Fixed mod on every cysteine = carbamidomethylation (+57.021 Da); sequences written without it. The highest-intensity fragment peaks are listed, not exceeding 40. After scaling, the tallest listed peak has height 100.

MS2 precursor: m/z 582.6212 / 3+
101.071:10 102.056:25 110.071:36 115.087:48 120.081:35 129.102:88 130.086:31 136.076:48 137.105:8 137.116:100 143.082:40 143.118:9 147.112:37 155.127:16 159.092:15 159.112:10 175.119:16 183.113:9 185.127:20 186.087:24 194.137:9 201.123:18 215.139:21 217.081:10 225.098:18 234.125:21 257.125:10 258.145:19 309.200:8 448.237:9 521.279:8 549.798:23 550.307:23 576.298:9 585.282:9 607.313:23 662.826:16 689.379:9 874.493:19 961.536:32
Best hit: AANFEN[Deamidated]HSGKLGATAEK (98%)
Modifications: deamidation on N6 | Molecular formula: C74H116N22O27 | Theoretical neutral mass: 1744.8380 Da | Matched intensity: 59% | Backbone bonds with an ion: 10 of 16 | Protein match: Vinculin (VCL, P18206) | Location: 630-646 | Species: Homo sapiens | Order not fixed by the main ion series: F4-E5, G9-K10, G12-A13, T14-E16
Fragment matches: 147.112 (y1 +K), 448.237 (y4 +TAE), 576.298 (y6 +GA), 689.379 (y7 +L), 874.493 (y9 +GK), 961.536 (y10 +S), 549.798 (y11^2 +H), 607.313 (y12^2 +N[Deamidated]), 143.082 (b2 +AA), 257.125 (b3 +N), 129.102 (y1-18), 130.086 (y1-17), 258.145 (y2-18), 662.826 (y13-18^2), 115.087 (a2), 186.087 (int. AN), 225.098 (int. HS), 102.056 (E immonium), 110.071 (H immonium), 120.081 (F immonium)

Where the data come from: Material from Homo sapiens was analysed. Sample conditions: material: breast tumour tissue (FFPE) spiked with super-SILAC mix. Proteins were proteolysed with trypsin. Fragmented by HCD.